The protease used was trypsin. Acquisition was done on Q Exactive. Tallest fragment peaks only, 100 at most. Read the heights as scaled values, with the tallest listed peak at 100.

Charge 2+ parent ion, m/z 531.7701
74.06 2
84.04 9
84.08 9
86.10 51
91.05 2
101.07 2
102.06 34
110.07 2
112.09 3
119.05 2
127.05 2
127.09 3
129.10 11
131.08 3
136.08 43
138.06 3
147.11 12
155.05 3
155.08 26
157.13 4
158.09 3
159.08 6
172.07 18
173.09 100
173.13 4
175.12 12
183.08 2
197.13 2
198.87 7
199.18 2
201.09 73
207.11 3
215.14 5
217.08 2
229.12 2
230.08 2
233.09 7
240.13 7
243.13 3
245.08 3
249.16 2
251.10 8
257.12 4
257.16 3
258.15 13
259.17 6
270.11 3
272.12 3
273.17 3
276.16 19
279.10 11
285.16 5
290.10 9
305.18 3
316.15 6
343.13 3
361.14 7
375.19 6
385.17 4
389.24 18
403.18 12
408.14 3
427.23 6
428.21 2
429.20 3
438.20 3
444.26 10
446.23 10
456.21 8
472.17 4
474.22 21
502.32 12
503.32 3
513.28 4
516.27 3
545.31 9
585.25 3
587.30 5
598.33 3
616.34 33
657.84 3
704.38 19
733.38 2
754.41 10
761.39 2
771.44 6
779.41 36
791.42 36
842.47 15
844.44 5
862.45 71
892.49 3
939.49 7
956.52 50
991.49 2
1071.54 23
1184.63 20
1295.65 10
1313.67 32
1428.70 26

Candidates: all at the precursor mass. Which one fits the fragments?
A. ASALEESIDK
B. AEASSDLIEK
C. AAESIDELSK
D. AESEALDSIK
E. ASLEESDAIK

Candidate B.

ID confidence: confident, 99%
Peak annotations: a(2) (173.09); b(2) (201.09); y(8) (862.45); imm(L/I) (86.10); y(7) (791.42); imm(E) (102.06); y(6) (704.38); y(2) (276.16); y(3) (389.24); y(2)-18 (258.15); y(4) (502.32); internal SSDL (403.18); y(1) (147.11); y(1)-18 (129.10); internal SSD (290.10); imm(E-18) (84.04); imm(K-17) (84.08); internal ASSD (361.14); internal SDL (316.15); y(8)-18 (844.44); b(3) (272.12); b(2)-18 (183.08); y(9) (991.49)
Likely interfering peptide: GNIYATPATR, charge 2, m/z 532.28; its peaks: b(2) (172.07); y(1) (175.12); b(3) (285.16); y(4) (444.26); y(5) (545.31); y(6) (616.34); y(7) (779.41); y(8) (892.49)